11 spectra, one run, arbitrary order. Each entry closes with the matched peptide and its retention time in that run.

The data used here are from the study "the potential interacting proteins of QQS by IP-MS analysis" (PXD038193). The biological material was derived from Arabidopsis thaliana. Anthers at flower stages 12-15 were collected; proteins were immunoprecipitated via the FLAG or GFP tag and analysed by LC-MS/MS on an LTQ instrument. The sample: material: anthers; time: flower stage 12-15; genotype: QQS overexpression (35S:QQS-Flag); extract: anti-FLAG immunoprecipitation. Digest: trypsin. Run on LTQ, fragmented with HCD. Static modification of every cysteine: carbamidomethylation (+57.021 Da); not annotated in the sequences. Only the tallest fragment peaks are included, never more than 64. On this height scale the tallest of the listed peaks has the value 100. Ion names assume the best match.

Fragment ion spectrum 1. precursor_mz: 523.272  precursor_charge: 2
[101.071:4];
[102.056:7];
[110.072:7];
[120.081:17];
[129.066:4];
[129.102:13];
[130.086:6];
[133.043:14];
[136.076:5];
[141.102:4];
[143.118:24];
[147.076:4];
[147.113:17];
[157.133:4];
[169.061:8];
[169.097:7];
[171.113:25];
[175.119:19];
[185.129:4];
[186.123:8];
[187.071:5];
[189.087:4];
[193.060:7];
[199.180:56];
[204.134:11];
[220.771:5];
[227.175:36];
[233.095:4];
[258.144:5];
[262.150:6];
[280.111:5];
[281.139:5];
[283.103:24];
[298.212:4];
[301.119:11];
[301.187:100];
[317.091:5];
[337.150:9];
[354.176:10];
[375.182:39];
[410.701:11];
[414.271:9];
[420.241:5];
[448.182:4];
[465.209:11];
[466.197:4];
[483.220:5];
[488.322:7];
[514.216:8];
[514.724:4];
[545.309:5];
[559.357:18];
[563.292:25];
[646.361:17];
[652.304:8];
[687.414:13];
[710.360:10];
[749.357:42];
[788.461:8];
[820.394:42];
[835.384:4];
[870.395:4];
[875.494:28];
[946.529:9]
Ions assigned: 301.187 [y3+], 283.103 [b3-H2O+], 147.113 [y1+], 646.361 [y6+], 129.102 [y1-H2O+], 204.134 [y2+], 414.271 [y4+], 169.061 [b2-H2O+], 186.123 [y2-H2O+], 102.056 [a1+], 130.086 [y1-NH3+], 483.220 [b5-H2O+], 545.309 [y5+], 187.071 [b2+]
Possible peptides:
1. EGNVTMIPGK (confidence 99%)
Elution time: 17.6 minutes

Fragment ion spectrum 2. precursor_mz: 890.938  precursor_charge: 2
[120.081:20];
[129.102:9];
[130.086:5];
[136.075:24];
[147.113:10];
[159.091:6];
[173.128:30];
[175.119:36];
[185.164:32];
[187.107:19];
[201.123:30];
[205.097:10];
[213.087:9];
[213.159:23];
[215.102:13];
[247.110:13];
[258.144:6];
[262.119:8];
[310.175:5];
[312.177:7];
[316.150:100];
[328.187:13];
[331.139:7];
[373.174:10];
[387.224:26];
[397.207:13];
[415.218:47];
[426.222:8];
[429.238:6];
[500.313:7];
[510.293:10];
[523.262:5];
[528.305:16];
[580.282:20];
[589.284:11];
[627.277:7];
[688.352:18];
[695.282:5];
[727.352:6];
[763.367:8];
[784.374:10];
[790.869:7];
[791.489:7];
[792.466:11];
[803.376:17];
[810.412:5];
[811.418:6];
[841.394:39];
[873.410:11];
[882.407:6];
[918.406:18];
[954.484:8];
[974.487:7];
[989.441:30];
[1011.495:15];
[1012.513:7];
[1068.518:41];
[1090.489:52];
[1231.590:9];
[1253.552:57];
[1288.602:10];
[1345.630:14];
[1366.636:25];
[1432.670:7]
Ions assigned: 316.150 [b3+], 1253.552 [y10+], 1090.489 [y9+], 415.218 [b4+], 175.119 [y1+], 185.164 [int. VL-CO], 989.441 [y8+], 173.128 [a2+], 201.123 [b2+], 387.224 [a4+], 1366.636 [y11+], 136.075 [imm(Y)], 213.159 [int. VL], 187.107 [int. DV-CO], 918.406 [y7+], 688.352 [y5+], 803.376 [y6+], 528.305 [b5+], 397.207 [b4-H2O+], 215.102 [int. DV], 328.187 [int. LDV], 589.284 [y4+], 510.293 [b5-H2O+], 426.222 [y3+], 627.277 [y10++], 312.177 [y2+], 790.869 [y13++], 882.407 [parent-NH3++]
Possible peptides:
1. SLDVLYTADDVYNHR (confidence 90%)
Elution time: 41.6 minutes

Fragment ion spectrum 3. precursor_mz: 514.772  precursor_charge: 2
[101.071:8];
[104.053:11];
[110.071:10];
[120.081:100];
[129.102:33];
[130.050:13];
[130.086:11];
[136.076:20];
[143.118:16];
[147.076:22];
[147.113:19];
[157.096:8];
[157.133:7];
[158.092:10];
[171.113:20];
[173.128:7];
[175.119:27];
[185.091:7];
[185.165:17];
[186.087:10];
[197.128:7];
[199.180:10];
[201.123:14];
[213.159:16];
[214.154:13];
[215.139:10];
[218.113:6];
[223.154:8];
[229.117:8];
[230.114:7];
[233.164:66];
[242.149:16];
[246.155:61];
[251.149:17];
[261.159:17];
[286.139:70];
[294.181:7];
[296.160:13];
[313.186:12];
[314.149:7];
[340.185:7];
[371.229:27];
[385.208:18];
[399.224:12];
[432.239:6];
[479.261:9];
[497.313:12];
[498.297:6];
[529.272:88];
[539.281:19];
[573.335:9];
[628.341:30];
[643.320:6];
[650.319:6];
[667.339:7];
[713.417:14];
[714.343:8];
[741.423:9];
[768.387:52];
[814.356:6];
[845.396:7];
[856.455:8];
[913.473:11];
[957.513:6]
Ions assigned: 120.081 [imm(F)], 233.164 [a2+], 768.387 [y7+], 129.102 [y1-H2O+], 539.281 [y5+], 147.113 [y1+], 261.159 [b2+], 130.086 [y1-NH3+], 101.071 [imm(Q)], 667.339 [y6+], 294.181 [y2+], 218.113 [y4-NH3++], 650.319 [y6-NH3+]
Possible peptides:
1. FLTQSGTFK (confidence 99%)
Elution time: 21.5 minutes

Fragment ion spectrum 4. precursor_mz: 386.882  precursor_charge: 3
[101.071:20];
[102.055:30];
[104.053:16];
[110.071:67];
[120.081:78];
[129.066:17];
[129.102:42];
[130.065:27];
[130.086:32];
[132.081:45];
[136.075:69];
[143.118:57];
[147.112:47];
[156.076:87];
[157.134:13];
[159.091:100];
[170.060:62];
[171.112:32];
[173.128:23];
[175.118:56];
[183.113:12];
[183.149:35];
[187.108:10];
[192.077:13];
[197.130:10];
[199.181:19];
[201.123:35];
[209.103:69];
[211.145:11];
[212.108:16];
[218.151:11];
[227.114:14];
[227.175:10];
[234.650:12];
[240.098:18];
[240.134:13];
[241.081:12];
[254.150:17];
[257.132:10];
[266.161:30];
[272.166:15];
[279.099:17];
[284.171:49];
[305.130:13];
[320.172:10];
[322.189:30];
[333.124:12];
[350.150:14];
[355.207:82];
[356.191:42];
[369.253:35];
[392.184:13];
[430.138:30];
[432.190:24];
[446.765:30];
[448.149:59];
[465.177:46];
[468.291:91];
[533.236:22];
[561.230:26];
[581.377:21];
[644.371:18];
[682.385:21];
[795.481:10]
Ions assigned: 159.091 [imm(W)], 468.291 [y4+], 355.207 [y3+], 136.075 [imm(Y)], 110.071 [imm(H)], 284.171 [y2+], 147.112 [y1+], 465.177 [b3+], 129.102 [y1-H2O+], 130.086 [y1-NH3+], 266.161 [y2-H2O+], 322.189 [int. IAH], 581.377 [y5+], 350.150 [b2+], 234.650 [y4++]
Possible peptides:
1. WYDLLIAHK (confidence 99%)
Elution time: 40.9 minutes

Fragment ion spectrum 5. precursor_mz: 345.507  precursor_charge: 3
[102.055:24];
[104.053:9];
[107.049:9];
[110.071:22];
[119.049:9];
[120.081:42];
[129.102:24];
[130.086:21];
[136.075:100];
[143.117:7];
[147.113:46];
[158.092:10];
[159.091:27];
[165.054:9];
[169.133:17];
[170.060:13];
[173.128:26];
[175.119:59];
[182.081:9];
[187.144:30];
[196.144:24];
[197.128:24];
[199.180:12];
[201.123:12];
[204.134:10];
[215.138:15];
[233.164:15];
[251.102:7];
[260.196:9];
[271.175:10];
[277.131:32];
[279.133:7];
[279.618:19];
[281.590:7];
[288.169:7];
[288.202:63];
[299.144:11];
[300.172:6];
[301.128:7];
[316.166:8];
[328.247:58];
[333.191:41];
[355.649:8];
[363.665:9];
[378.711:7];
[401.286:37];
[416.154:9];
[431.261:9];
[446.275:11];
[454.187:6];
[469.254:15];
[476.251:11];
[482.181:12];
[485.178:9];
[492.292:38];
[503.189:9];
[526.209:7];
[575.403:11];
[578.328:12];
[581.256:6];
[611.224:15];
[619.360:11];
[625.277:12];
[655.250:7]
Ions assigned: 136.075 [imm(Y)], 288.202 [y2+], 175.119 [y1+], 401.286 [y3+], 110.071 [imm(H)], 619.360 [y5+], 158.092 [y1-NH3+], 271.175 [y2-NH3+], 104.053 [imm(M)], 503.189 [b4+], 485.178 [b4-H2O+], 416.154 [b3+], 378.711 [y6++], 251.102 [a2+]
Possible peptides:
1. DYHSMLLR (confidence 99%)
Elution time: 24.7 minutes

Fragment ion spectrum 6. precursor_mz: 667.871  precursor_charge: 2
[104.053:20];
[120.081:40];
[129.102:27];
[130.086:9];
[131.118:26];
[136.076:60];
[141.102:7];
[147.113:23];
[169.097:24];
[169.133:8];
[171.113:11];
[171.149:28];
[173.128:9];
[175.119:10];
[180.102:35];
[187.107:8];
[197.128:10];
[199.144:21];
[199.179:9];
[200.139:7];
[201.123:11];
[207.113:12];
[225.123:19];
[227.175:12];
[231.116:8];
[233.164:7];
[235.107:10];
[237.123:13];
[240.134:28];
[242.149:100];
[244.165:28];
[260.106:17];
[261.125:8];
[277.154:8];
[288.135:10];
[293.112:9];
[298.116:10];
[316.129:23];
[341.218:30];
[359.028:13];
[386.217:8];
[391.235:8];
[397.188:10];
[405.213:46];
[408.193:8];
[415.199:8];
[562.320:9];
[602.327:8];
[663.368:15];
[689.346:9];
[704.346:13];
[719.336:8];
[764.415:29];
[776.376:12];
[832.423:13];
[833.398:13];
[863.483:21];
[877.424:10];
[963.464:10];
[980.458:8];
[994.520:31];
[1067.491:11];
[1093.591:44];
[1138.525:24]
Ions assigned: 242.149 [b2+], 1093.591 [y11+], 994.520 [y10+], 341.218 [b3+], 764.415 [y8+], 129.102 [y1-H2O+], 147.113 [y1+], 863.483 [y9+], 104.053 [imm(M)], 225.123 [b2-NH3+], 663.368 [y7+], 130.086 [y1-NH3+], 562.320 [y6+], 602.327 [y12-H2O++]
Possible peptides:
1. IQVMVTTGGTSLK (confidence 99%)
Probable co-eluting peptide: VVASFEGNFPNR/2 at m/z 668.84, with 175.119 [y1+], 199.144 [b2+], 386.217 [y3+], 704.346 [y6+], 980.458 [y8+], 1067.491 [y9+], 1138.525 [y10+]
Elution time: 29.3 minutes

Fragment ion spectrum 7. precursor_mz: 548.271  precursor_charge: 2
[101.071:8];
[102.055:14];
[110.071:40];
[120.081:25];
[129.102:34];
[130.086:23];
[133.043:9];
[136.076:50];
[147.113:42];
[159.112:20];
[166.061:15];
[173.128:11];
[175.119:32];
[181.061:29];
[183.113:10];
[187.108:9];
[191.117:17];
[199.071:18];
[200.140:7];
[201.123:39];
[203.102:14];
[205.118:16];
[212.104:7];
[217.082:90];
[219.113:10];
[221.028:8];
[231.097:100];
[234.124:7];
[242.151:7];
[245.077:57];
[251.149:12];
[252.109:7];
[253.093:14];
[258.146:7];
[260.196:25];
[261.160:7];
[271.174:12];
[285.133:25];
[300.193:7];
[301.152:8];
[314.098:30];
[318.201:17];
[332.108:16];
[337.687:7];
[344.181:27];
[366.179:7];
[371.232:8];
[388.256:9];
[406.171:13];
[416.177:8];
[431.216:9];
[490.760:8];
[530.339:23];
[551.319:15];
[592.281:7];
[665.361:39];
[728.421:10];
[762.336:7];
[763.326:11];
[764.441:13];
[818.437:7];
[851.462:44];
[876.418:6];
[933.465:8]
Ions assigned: 217.082 [a2+], 245.077 [b2+], 136.076 [imm(Y)], 851.462 [y7+], 147.113 [y1+], 665.361 [y5+], 129.102 [y1-H2O+], 314.098 [b3-H2O+], 260.196 [y2+], 130.086 [y1-NH3+], 332.108 [b3+], 551.319 [y4+], 102.055 [imm(E)], 406.171 [int. NYQ], 388.256 [y3+], 101.071 [imm(Q)], 301.152 [int. SVN], 490.760 [y8++], 371.232 [y3-NH3+]
Possible peptides:
1. DESVNYQLK (confidence 99%)
Elution time: 17.5 minutes

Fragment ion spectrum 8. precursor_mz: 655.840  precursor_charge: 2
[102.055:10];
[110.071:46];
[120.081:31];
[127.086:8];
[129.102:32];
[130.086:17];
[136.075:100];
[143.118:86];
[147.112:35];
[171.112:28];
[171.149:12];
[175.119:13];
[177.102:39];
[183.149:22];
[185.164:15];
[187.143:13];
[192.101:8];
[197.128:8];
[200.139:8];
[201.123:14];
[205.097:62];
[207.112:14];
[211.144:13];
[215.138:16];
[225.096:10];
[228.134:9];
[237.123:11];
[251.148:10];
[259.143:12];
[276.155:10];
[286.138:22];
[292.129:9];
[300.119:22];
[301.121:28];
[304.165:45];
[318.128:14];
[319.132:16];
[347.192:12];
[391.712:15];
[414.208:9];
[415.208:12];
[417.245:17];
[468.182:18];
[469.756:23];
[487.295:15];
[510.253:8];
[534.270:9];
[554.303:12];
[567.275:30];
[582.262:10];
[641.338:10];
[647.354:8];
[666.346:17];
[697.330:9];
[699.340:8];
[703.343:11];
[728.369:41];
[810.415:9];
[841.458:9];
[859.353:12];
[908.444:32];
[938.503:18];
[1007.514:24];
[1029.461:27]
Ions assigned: 136.075 [imm(Y)], 205.097 [b2+], 304.165 [b3+], 177.102 [a2+], 147.112 [y1+], 908.444 [y8+], 129.102 [y1-H2O+], 120.081 [imm(F)], 567.275 [y5+], 1007.514 [y9+], 130.086 [y1-NH3+], 666.346 [y6+], 347.192 [y3+], 276.155 [y2+], 102.055 [imm(E)], 292.129 [int. GYA], 510.253 [y4+]
Possible peptides:
1. GFVVNQVGYAEK (confidence 99%)
Elution time: 27.6 minutes

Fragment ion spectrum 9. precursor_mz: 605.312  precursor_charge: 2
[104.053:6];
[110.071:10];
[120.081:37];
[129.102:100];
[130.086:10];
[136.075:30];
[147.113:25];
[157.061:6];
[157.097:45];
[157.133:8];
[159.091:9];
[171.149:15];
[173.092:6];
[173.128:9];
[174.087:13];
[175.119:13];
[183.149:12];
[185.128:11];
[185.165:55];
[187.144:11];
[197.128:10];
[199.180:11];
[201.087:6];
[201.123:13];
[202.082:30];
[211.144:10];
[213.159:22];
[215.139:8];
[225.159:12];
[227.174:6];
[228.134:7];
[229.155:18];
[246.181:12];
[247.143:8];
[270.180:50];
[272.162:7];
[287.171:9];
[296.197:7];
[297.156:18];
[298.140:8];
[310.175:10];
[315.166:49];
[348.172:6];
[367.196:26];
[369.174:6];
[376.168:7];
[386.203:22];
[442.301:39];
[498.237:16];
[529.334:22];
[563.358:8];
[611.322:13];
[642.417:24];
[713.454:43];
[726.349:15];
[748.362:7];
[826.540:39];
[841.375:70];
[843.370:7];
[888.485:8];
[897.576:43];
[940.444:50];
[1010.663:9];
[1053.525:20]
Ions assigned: 129.102 [a2+], 841.375 [y7+], 940.444 [y8+], 270.180 [b3+], 157.097 [b2+], 136.075 [imm(Y)], 367.196 [y3+], 147.113 [y1+], 1053.525 [y9+], 498.237 [y4+], 726.349 [y6+], 611.322 [y5+], 310.175 [y2+], 130.086 [y1-NH3+], 104.053 [imm(M)]
Possible peptides:
1. GVLVDDIMGYK (confidence 99%)
Elution time: 44.2 minutes

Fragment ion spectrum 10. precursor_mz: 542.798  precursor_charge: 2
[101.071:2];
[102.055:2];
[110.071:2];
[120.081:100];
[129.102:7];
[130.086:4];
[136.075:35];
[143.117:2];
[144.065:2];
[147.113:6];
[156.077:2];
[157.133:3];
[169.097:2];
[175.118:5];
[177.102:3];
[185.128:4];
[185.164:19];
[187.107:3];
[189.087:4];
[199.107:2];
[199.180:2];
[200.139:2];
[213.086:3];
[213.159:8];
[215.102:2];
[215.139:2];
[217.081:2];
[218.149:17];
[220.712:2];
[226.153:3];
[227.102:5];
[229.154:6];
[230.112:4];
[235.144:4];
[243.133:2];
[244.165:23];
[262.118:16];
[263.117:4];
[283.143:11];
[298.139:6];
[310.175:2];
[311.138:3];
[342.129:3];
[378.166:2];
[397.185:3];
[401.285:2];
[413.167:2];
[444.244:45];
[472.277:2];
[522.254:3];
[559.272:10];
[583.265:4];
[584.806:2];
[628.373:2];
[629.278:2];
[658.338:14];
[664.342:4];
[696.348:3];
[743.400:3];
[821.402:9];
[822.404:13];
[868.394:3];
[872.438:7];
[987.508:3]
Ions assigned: 244.165 [y2+], 185.164 [a2+], 213.159 [b2+], 872.438 [y8+], 129.102 [y1-H2O+], 147.113 [y1+], 130.086 [y1-NH3+], 743.400 [y7+], 226.153 [y2-H2O+], 628.373 [y6+], 102.055 [imm(E)], 472.277 [y4+]
Possible peptides:
1. VLEDGVLDPK (confidence 99%)
Probable co-eluting peptide: GGFYVDPEAK/2 at m/z 541.76, with 218.149 [y2+], 262.118 [b3+], 444.244 [y4+], 559.272 [y5+], 658.338 [y6+], 821.402 [y7+]
Elution time: 23.6 minutes

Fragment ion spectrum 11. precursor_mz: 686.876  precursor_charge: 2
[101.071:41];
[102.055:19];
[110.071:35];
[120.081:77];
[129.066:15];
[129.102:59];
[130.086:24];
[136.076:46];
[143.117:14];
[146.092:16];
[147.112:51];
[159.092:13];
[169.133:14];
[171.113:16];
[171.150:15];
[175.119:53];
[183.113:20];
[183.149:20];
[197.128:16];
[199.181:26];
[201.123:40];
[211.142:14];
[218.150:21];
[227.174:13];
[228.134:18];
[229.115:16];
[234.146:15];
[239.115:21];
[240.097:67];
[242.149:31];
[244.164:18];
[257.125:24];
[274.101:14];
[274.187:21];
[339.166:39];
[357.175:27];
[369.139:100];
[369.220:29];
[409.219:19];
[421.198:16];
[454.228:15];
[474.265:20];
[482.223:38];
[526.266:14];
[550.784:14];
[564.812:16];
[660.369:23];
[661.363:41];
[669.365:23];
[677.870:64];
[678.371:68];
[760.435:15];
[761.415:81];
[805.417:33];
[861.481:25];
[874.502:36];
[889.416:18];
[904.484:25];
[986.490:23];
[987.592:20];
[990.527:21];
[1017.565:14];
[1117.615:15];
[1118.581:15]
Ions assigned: 369.139 [b3-NH3+], 761.415 [y8+], 678.371 [parent-NH3++], 240.097 [b2-NH3+], 677.870 [parent-H2O++], 129.102 [y1-H2O+], 147.112 [y1+], 101.071 [a1+], 201.123 [y2-NH3+], 482.223 [b4-NH3+], 874.502 [y9+], 199.181 [int. LI-CO], 257.125 [b2+], 130.086 [y1-NH3+], 660.369 [y7+], 239.115 [b2-H2O+], 218.150 [y2+], 474.265 [y5+], 987.592 [y10+], 102.055 [imm(E)], 171.113 [int. VA], 143.117 [int. VA-CO], 227.174 [int. LI]
Possible peptides:
1. QQELITSVANAAK (confidence 99%)
Elution time: 29.4 minutes